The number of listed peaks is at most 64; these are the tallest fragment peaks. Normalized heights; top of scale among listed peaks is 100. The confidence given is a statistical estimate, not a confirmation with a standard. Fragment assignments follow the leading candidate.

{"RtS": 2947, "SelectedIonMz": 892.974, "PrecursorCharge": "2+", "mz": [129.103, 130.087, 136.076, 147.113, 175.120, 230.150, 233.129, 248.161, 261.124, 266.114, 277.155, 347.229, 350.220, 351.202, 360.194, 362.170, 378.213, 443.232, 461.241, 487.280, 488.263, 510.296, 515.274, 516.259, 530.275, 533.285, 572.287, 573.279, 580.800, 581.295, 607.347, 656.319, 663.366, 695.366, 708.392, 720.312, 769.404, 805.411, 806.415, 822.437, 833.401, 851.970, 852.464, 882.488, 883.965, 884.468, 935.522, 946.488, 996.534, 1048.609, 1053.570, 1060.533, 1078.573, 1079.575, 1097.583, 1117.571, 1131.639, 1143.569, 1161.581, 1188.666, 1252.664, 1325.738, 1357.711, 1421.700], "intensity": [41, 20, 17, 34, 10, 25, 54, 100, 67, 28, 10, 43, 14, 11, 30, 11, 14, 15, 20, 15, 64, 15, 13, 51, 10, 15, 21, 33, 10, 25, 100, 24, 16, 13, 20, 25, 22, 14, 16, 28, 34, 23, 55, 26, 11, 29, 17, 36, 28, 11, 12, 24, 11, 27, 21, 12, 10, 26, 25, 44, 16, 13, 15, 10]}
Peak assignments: {"147.113": "y1", "248.161": "y2", "347.229": "y3", "510.296": "y4", "607.347": "y5", "708.392": "y6", "822.437": "y7", "935.522": "y8", "1048.609": "y9", "1252.664": "y11", "695.366": "y12(2+)", "533.285": "b5", "769.404": "b14(2+)", "129.103": "y1-18", "130.087": "y1-17", "230.150": "y2-18", "805.411": "y7-17", "1131.639": "y10-64", "1188.666": "y11-64", "663.366": "y12-64(2+)", "266.114": "b3-17", "378.213": "b4-18", "515.274": "b5-18", "516.259": "b5-17", "573.279": "b6-17", "720.312": "b7-17", "833.401": "b8-17", "946.488": "b9-17", "1060.533": "b10-17", "530.275": "b10-18(2+)", "1161.581": "b11-17", "580.800": "b11-18(2+)", "581.295": "b11-17(2+)", "1421.700": "b13-17", "883.965": "p-18(2+)", "884.468": "p-17(2+)", "233.129": "int. PY-28", "261.124": "int. PY", "360.194": "int. PYV", "362.170": "int. TPY", "461.241": "int. TPYV", "136.076": "imm(Y)"}
Proposed peptide: QGPLHGM(ox)LINTPYVTK
ID confidence: secure, 99%
Chemical formula: C80H129N21O23S | Intensity explained: 72% | From protein: Acetyl-CoA carboxylase 1 (ACACA, Q13085) | Location: 1565-1580

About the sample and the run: In terms of species, the sample is from Homo sapiens. Sample conditions: strain: HEK293T; material: cells; genotype: SFB tag knock-in at endogenous RIF1 N-terminus; treatment: bait: SFB-RIF1; extract: soluble fraction, tandem affinity purification. Enzymatic digestion was performed using trypsin. Which instrument and fragmentation? Q Exactive HF and HCD.